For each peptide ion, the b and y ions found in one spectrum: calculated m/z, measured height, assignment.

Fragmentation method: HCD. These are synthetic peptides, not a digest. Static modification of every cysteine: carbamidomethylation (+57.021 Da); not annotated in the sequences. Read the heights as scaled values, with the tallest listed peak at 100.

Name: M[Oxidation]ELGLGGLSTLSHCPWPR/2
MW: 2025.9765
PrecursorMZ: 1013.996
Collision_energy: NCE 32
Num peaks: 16
175.119 15 y1
272.172 37 y2
277.085 64 b2
390.169 52 b3
447.191 21 b4
555.304 62 y4
715.334 52 y5
875.956 14 y16(2+)
939.425 60 y7
1052.509 16 y8
1153.557 14 y9
1240.589 68 y10
1410.695 34 y12
1467.716 100 y13
1580.800 14 y14
1637.822 20 y15

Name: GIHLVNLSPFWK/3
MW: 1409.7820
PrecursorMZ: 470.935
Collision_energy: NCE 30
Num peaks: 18
147.113 4 y1
289.160 26 y4(2+)
308.172 15 b3
317.687 3 b6(2+)
332.676 4 y5(2+)
333.192 44 y2
374.229 3 b7(2+)
417.745 3 b8(2+)
421.256 14 b4
480.261 18 y3
520.324 12 b5
577.313 100 y4
634.367 43 b6
664.345 20 y5
747.451 26 b7
777.429 4 y6
834.483 1 b8
891.472 1 y7

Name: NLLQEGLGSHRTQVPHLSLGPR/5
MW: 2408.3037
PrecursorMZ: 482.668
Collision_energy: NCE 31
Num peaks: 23
175.119 8 y1
228.134 32 b2
329.193 16 y3
341.218 9 b3
390.230 8 y7(2+)
438.756 53 y8(2+)
442.277 18 y4
454.265 17 y12(3+)
488.290 5 y9(2+)
499.951 10 y13(3+)
528.962 17 y14(3+)
529.309 76 y5
547.969 100 y15(3+)
585.664 32 y16(3+)
604.671 47 y17(3+)
642.393 38 y6
647.685 87 y18(3+)
690.371 16 y19(3+)
694.380 8 b19(3+)
779.452 7 y7
792.940 7 y14(2+)
821.450 18 y15(2+)
876.505 31 y8

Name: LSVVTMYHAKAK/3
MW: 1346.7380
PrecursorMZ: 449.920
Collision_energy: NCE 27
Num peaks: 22
147.113 16 y1
201.123 33 b2
218.150 8 y2
277.674 1 y5(2+)
300.192 8 b3
346.245 4 y3
359.206 3 y6(2+)
417.282 9 y4
424.726 10 y7(2+)
466.239 6 b8(2+)
475.250 64 y8(2+)
524.784 79 y9(2+)
554.341 16 y5
565.805 5 b10(2+)
574.318 66 y10(2+)
601.324 1 b11(2+)
617.834 100 y11(2+)
717.404 24 y6
848.445 18 y7
931.471 3 b8
949.492 45 y8
1048.561 12 y9

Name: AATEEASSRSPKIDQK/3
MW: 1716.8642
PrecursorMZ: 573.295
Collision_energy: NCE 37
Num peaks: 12
143.081 99 b2
147.113 43 y1
244.129 26 b3
275.171 76 y2
390.198 44 y3
503.282 25 y4
608.836 52 y11(2+)
664.844 39 b13(2+)
673.357 74 y12(2+)
737.878 69 y13(2+)
788.402 100 y14(2+)
823.921 27 y15(2+)

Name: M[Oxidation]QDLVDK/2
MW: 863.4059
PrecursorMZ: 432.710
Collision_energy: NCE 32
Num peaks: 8
147.113 77 y1
262.140 100 y2
276.101 15 b2
361.208 42 y3
391.128 18 b3
474.292 34 y4
504.212 9 b4
589.319 45 y5